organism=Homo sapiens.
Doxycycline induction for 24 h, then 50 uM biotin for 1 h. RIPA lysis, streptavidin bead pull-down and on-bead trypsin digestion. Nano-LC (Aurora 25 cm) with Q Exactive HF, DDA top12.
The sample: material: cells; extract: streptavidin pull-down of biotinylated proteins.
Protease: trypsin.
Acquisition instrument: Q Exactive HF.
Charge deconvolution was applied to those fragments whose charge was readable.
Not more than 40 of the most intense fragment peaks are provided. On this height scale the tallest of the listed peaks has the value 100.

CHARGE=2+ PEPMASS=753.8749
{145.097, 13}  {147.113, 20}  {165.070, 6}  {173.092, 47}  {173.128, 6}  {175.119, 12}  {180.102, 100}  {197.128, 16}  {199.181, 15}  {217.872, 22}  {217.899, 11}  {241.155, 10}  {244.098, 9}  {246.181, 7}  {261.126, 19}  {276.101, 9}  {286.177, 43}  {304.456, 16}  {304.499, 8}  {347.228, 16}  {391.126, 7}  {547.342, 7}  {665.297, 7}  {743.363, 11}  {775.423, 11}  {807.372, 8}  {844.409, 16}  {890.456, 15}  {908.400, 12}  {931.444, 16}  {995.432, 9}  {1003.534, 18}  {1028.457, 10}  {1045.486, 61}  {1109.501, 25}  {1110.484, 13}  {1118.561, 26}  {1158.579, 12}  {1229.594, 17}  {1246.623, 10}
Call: LM[Oxidation]QDLDNNSITVK - 0.99
Modified residues: oxidation on M2
Elemental formula: C62H107N17O24S
Theoretical neutral mass: 1505.7396 Da
Precursor error: -2.9 ppm
Intensity explained: 26%
Bond coverage: 9 of 12
Protein: Pericentriolar material 1 protein (PCM1, Q15154)
Measured neutral mass: 1505.735 Da
Residues whose order the peaks leave open: L1-M2, S9-I10
Ion assignments:
{145.097, 13}(unassigned)  {147.113, 20}(y1)  {165.070, 6}(unassigned)  {173.092, 47}(unassigned)  {173.128, 6}(unassigned)  {175.119, 12}(unassigned)  {180.102, 100}(unassigned)  {197.128, 16}(b2-CH4SO)  {199.181, 15}(unassigned)  {217.872, 22}(unassigned)  {217.899, 11}(unassigned)  {241.155, 10}(unassigned)  {244.098, 9}(unassigned)  {246.181, 7}(y2)  {261.126, 19}(b2)  {276.101, 9}(unassigned)  {286.177, 43}(unassigned)  {304.456, 16}(unassigned)  {304.499, 8}(unassigned)  {347.228, 16}(y3)  {391.126, 7}(M[Oxidation]QD internal)  {547.342, 7}(y5)  {665.297, 7}(unassigned)  {743.363, 11}(unassigned)  {775.423, 11}(y7)  {807.372, 8}(unassigned)  {844.409, 16}(unassigned)  {890.456, 15}(y8)  {908.400, 12}(unassigned)  {931.444, 16}(unassigned)  {995.432, 9}(unassigned)  {1003.534, 18}(y9)  {1028.457, 10}(unassigned)  {1045.486, 61}(unassigned)  {1109.501, 25}(unassigned)  {1110.484, 13}(unassigned)  {1118.561, 26}(y10)  {1158.579, 12}(unassigned)  {1229.594, 17}(y11-NH3)  {1246.623, 10}(y11)